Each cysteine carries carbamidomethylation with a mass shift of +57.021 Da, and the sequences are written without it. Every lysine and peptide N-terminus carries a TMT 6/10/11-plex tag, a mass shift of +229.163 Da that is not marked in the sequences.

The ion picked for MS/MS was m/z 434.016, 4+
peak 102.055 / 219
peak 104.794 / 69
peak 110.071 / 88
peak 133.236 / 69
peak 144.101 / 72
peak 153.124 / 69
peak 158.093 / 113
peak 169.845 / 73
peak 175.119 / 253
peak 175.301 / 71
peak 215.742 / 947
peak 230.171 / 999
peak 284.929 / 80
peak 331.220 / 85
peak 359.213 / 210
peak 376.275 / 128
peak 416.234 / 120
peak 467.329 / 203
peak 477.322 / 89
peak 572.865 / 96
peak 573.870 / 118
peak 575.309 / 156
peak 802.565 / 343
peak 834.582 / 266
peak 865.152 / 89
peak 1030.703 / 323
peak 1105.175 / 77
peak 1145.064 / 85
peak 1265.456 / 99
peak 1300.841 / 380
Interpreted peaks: 376.275 -> y1 +K, 477.322 -> y2 +T, 834.582 -> y3 +K, 467.329 -> y4^2 +V, 1030.703 -> y5 +P, 359.213 -> b1 +E, 331.220 -> a1, 102.055 -> immonium E, 230.171 -> intact tag
Potential peptides:
1) ETNEPVKTK | confident
PTMs: only the fixed ones | Chemical formula: C68[13C]12H136N15[15N]3O23 | Share of listed intensity explained: 42% | Bond coverage: 6 of 8 | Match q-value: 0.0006 | Species: Homo sapiens

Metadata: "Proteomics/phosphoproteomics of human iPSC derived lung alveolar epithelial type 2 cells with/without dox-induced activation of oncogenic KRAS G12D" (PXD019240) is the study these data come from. The sample was taken from Homo sapiens. Recorded for this sample: strain: iPSC line with NKX2-1 GFP and SFTPC tdTomato reporters; material: iPSC-derived alveolar epithelial type 2 cells; genotype: doxycycline-inducible KRAS G12D in AAVS1; extract: whole proteome; tmt mix: doxycycline vs vehicle. Proteolysis was carried out with trypsin. Instrument = Q Exactive HF-X. Peaks come from MaxQuant's processed lists, in which most multiply charged fragments are given as 1+.